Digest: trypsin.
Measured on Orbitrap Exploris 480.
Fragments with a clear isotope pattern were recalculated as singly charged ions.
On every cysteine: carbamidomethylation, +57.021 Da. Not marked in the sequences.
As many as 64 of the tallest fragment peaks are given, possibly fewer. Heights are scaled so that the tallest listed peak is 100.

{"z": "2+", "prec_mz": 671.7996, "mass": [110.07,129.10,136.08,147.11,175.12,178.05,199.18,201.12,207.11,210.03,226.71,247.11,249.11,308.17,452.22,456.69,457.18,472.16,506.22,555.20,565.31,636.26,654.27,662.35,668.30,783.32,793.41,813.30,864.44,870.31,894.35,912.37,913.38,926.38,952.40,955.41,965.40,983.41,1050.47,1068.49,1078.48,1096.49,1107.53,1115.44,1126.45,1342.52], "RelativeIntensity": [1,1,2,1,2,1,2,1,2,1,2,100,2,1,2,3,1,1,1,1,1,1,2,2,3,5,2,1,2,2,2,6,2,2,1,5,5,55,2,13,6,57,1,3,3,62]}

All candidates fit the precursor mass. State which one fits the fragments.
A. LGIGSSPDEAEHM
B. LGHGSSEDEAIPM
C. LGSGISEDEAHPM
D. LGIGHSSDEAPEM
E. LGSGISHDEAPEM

Best fit: B
Matches (b and y ions) = 0 for A, 9 for B, 2 for C, 1 for D and 0 for E.

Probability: 99%
Marked peaks:
| m/z | ion |
|---|---|
| 247.11 | y2 |
| 308.17 | b3 |
| 452.22 | b5 |
| 668.30 | b7 |
| 783.32 | b8 |
| 912.37 | b9 |
| 456.69 | b9++ |
| 983.41 | b10 |
| 1096.49 | b11 |
| 894.35 | b9-H2O |
| 965.40 | b10-H2O |
| 1078.48 | b11-H2O |
| 955.41 | a10 |
| 1068.49 | a11 |
| 110.07 | imm. H |